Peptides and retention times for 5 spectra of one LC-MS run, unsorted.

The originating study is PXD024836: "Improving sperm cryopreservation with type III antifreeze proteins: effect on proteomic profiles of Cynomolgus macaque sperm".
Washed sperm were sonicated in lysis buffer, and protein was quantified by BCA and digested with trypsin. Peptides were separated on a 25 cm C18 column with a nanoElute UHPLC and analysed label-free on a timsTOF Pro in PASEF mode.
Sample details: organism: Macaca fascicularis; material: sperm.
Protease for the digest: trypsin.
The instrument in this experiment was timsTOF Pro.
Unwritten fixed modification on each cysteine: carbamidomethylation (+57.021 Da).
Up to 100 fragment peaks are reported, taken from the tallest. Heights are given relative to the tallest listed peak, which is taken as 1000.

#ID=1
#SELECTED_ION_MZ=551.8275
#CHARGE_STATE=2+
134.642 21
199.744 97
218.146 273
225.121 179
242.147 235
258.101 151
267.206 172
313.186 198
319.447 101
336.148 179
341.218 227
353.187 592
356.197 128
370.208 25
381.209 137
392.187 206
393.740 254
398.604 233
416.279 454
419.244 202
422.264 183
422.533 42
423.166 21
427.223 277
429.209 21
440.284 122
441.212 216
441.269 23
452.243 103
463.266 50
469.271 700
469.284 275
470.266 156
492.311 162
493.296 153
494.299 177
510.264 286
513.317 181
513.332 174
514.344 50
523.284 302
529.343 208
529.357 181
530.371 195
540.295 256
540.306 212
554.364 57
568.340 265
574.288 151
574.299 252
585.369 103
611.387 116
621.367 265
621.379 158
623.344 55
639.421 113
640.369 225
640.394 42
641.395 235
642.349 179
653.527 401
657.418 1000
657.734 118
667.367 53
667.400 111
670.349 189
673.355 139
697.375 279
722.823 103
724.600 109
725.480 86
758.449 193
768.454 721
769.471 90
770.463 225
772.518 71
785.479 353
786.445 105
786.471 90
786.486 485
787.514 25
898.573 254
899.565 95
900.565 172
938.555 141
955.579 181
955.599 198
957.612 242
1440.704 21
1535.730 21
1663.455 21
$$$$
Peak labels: 218.146 (y2) | 341.218 (internal QLV) | 370.208 (internal LQQ) | 416.279 (y4) | 427.223 (internal GLQQ) | 429.209 (b4-NH3) | 440.284 (internal QLVV) | 441.269 (y8-NH3++) | 469.271 (internal QQLV) | 529.357 (y5) | 574.299 (b5) | 640.394 (y6-NH3) | 657.418 (y6) | 670.349 (b6-NH3) | 758.449 (a7) | 768.454 (b7-H2O) | 785.479 (y7) | 786.445 (b7) | 898.573 (y8) | 938.555 (b9-H2O) | 955.599 (y9)
Best match: FGLQQLVVAK (confident)
RT (min): 45.6

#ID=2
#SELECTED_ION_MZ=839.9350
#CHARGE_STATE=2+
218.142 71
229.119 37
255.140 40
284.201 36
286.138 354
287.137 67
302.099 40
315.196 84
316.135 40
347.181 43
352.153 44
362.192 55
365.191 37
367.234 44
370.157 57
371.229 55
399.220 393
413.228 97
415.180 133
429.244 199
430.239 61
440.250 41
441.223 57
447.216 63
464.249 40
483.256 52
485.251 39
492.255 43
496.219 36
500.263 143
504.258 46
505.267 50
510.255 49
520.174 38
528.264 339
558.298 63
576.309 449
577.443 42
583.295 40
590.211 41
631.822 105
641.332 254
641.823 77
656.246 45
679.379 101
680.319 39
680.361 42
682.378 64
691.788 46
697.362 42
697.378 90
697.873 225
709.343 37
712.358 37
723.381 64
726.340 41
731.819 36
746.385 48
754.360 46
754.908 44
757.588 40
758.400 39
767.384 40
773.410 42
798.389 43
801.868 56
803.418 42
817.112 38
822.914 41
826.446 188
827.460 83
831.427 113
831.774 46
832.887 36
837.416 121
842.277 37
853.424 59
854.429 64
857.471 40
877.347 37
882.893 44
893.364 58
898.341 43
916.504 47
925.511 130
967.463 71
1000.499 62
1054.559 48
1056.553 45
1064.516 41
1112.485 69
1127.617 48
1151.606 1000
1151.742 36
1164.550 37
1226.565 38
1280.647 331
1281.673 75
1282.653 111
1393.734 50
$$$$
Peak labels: 229.119 (internal EV) | 286.138 (b3) | 315.196 (y3) | 365.191 (internal HLN) | 399.220 (b4) | 429.244 (y4) | 510.255 (b5-H2O) | 528.264 (b5) | 576.309 (y10++) | 631.822 (y11-H2O++) | 679.379 (y6) | 697.378 (y12++) | 723.381 (internal PEVFHL) | 754.360 (b7) | 773.410 (y14-H2O++) | 826.446 (y7) | 831.427 (p-NH3++) | 853.424 (b8) | 925.511 (y8) | 1000.499 (b9) | 1054.559 (y9) | 1151.606 (y10) | 1280.647 (y11) | 1393.734 (y12)
Best match: DGLLEPEVFHLNPAK (confident)
RT (min): 54.4

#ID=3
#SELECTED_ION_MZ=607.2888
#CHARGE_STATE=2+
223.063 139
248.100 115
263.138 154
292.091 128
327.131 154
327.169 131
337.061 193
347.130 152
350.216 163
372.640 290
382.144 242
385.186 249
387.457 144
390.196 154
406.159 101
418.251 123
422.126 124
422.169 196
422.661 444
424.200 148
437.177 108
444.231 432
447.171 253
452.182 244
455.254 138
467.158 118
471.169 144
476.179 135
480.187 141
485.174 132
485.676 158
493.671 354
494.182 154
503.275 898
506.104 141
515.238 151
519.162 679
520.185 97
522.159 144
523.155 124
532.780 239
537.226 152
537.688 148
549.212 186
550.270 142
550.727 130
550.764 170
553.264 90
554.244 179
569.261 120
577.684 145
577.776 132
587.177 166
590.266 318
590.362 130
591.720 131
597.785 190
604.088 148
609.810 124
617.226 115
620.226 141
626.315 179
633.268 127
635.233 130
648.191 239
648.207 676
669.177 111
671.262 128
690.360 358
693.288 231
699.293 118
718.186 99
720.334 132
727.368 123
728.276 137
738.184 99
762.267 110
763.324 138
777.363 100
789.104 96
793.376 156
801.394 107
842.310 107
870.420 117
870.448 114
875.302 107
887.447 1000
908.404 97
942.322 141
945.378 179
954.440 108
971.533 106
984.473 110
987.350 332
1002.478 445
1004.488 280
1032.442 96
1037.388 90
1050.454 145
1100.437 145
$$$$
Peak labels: 327.131 (b3) | 385.186 (internal PTW) | 390.196 (y3) | 444.231 (y7++) | 503.275 (y4) | 550.270 (y9++) | 693.288 (b6-H2O) | 870.448 (y7-NH3) | 887.447 (y7) | 984.473 (y8-H2O) | 1002.478 (y8) | 1050.454 (b9-NH3)
Best match: NPDPTWLQDK (confident)
RT (min): 24.2

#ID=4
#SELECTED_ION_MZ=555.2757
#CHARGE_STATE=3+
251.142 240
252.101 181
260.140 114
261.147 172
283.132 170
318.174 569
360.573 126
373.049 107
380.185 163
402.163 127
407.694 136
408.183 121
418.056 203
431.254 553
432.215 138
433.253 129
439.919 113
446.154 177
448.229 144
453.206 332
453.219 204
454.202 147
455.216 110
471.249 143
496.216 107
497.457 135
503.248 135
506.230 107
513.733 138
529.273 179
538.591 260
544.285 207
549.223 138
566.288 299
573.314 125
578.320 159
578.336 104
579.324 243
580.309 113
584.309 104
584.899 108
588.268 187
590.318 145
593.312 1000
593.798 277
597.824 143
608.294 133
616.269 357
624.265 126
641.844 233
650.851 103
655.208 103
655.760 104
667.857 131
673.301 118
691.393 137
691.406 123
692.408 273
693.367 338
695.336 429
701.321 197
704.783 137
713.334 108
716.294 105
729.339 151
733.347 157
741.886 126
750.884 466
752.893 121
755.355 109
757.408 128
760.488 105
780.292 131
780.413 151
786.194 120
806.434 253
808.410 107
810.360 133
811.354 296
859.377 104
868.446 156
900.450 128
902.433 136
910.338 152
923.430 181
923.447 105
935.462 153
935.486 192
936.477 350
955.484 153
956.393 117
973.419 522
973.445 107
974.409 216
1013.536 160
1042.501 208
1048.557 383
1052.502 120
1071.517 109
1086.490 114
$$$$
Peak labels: 318.174 (y3) | 431.254 (y4) | 453.206 (internal DSLH) | 578.320 (y5) | 584.309 (y10-H2O++) | 593.312 (y10++) | 616.269 (b5) | 691.406 (y6) | 693.367 (y12++) | 729.339 (b6) | 741.886 (y13-H2O++) | 750.884 (y13++) | 806.434 (y7) | 935.486 (y8) | 973.419 (b8) | 1048.557 (y9) | 1086.490 (b9)
Best match: YDSLHLEDLFIGNK (confident)
RT (min): 59.1

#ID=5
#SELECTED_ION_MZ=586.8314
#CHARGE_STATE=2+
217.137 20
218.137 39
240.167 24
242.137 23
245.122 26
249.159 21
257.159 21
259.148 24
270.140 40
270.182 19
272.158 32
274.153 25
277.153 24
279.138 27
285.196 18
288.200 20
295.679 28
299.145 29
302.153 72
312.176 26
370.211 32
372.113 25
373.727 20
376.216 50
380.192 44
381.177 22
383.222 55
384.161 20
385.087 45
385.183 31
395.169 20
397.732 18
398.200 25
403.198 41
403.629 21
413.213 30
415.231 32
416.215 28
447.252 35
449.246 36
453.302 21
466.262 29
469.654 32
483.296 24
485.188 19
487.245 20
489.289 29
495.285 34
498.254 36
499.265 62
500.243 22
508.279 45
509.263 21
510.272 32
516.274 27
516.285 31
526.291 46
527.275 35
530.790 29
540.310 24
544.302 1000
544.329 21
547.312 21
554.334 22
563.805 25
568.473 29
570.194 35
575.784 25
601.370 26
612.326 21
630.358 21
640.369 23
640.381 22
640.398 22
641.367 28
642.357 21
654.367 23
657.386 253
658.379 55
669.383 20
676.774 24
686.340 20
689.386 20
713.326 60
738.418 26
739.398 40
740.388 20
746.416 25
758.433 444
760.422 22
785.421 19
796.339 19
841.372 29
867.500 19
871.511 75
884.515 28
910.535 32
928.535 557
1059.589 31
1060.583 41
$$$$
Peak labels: 217.137 (a2) | 257.159 (y2-H2O) | 270.140 (internal PAT) | 272.158 (internal GIT) | 274.153 (a3) | 302.153 (b3) | 376.216 (y3) | 383.222 (internal TLPA) | 398.200 (internal PATQ) | 403.198 (internal MGIT) | 415.231 (b4) | 447.252 (y4) | 516.285 (b5) | 526.291 (y5-H2O) | 527.275 (y5-NH3) | 544.302 (y5) | 640.369 (y6-NH3) | 657.386 (y6) | 758.433 (y7) | 871.511 (y8) | 910.535 (y9-H2O) | 928.535 (y9) | 1059.589 (y10)
Best match: LMGITLPATQK (confident)
RT (min): 41.7